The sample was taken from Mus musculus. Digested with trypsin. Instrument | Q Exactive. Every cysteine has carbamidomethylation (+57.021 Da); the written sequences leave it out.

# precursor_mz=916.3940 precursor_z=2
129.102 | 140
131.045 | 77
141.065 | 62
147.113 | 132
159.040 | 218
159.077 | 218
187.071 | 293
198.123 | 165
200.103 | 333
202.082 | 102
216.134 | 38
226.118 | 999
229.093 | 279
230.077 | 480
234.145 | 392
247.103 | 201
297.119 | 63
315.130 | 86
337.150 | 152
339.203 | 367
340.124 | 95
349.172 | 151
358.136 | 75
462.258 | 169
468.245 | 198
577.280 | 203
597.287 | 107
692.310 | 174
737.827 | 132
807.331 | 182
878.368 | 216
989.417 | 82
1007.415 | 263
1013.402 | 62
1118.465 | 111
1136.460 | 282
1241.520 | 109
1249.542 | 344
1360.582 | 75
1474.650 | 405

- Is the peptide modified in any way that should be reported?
  Yes. Present: carbamylation on the N-terminus.

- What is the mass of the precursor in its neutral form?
  First m/z − 1.00728, then × 2: 1830.773 Da.

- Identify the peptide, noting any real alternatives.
  [Carbamyl]-DAQPQLEEADDDLDSK (fairly high)

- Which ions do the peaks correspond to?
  {"129.102": "y1-H2O", "131.045": "a1", "147.113": "y1", "159.040": "b1", "159.077": "int AD-CO", "187.071": "int AD", "198.123": "int QP-CO", "200.103": "int AQ", "202.082": "a2", "216.134": "y2-H2O", "226.118": "int QP", "230.077": "b2", "234.145": "y2", "339.203": "int PQL", "340.124": "b3-H2O", "349.172": "y3", "358.136": "b3", "462.258": "y4", "468.245": "int PQLE", "577.280": "y5", "597.287": "int PQLEE", "692.310": "y6", "737.827": "y13++", "807.331": "y7", "878.368": "y8", "1007.415": "y9", "1136.460": "y10", "1249.542": "y11", "1360.582": "y12-NH3", "1474.650": "y13"}